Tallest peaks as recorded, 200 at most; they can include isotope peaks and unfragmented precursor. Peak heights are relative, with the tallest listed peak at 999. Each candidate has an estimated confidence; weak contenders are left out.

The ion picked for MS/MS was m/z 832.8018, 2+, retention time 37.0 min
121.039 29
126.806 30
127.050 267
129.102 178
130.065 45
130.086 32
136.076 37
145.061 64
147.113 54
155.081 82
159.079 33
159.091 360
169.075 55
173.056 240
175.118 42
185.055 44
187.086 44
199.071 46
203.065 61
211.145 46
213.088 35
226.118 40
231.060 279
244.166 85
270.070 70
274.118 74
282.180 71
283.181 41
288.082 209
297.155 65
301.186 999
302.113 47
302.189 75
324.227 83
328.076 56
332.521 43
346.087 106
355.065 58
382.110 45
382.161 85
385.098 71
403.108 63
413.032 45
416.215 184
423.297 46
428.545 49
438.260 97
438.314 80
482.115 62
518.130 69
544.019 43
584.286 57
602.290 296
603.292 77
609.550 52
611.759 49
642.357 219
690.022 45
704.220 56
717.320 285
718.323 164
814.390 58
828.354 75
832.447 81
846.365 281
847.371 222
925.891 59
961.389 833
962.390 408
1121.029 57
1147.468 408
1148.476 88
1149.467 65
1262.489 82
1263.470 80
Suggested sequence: GDDDDWDEDWDGPK
How sure: confident
Modifications: none; Calculated mass: 1663.5910 Da; Cleavages seen: 12 of 13; From protein: Sorting nexin-9 (SNX9, Q9Y5X1); Position in protein: 160-173; Protein's organism: Homo sapiens; Observed mass: 1663.589 Da
Ions assigned: y1 at 147.113, y2 at 244.166, y3 at 301.186, y4 at 416.215, y5 at 602.290, y6 at 717.320, y7 at 846.365, y8 at 961.389, y9 at 1147.468, y10 at 1262.489, b2 at 173.056, b3 at 288.082, b4 at 403.108, b5 at 518.130, b6 at 704.220, y1-H2O at 129.102, y1-NH3 at 130.086, y5-H2O at 584.286, y7-H2O at 828.354, b3-H2O at 270.070, b4-H2O at 385.098, a2 at 145.061, internal GP at 155.081, internal DD-CO at 203.065, internal DD at 231.060, internal DW-CO at 274.118, internal DW at 302.113, internal DDD at 346.087, immonium W at 159.091, y3 13C at 302.189, y5 13C at 603.292, y6 13C at 718.323, y7 13C at 847.371, y8 13C at 962.390, y9 13C at 1148.476

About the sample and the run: Sample origin: Homo sapiens. Fragmentation used: HCD.